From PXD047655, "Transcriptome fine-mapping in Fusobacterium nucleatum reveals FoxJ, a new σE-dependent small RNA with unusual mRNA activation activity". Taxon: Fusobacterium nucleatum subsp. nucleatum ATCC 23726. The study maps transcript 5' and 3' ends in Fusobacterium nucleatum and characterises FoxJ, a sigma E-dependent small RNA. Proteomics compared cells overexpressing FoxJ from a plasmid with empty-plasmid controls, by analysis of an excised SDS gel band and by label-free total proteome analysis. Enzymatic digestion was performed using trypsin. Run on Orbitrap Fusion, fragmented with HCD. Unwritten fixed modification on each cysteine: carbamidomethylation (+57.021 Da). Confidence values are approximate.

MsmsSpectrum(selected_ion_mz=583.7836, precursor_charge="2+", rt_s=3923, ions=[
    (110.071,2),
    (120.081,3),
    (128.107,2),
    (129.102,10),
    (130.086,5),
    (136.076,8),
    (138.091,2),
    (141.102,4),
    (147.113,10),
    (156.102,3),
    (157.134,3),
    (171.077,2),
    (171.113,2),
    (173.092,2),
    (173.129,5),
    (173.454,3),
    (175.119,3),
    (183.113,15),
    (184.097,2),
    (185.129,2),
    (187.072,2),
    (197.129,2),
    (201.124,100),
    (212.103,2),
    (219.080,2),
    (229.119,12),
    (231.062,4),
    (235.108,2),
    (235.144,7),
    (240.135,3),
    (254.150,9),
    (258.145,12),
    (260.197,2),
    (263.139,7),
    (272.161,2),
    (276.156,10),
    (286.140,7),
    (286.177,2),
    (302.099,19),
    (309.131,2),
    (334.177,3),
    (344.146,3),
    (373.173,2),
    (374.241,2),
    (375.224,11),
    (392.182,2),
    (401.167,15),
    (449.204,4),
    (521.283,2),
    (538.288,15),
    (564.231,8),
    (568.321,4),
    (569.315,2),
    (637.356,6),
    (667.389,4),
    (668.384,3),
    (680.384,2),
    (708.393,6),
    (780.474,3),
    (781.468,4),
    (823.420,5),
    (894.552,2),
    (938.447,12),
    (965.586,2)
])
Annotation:
147.11 → y1 +K
276.16 → y2 +E
375.22 → y3 +V
538.29 → y4 +Y
637.36 → y5 +V
708.39 → y6 +A
823.42 → y7 +D
938.45 → y8 +D
229.12 → b2 +DL
344.15 → b3 +D
129.10 → y1-H2O
130.09 → y1-NH3
258.15 → y2-H2O
201.12 → a2
171.11 → int(AV)
187.07 → int(DA)
231.06 → int(DD)
235.14 → int(VY-CO)
263.14 → int(VY)
286.14 → int(DAV)
302.10 → int(DDA)
334.18 → int(AVY)
392.18 → int(YVE)
401.17 → int(DDAV)
449.20 → int(DAVY)
136.08 → immonium Y
Proposed sequence: DLDDAVYVEK
Est. probability: 0.99
Calculated monoisotopic mass: 1165.5503 Da
Precursor error: +2.0 ppm
Intensity explained: 71%
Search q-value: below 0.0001
Protein's organism: Fusobacterium nucleatum
Observed mass: 1165.553 Da
Looks chimeric with: VTALLVGHNIK (2+, m/z 582.86): y2 260.20, b3 272.16, y3 374.24, y5 568.32, y6 667.39, y7 780.47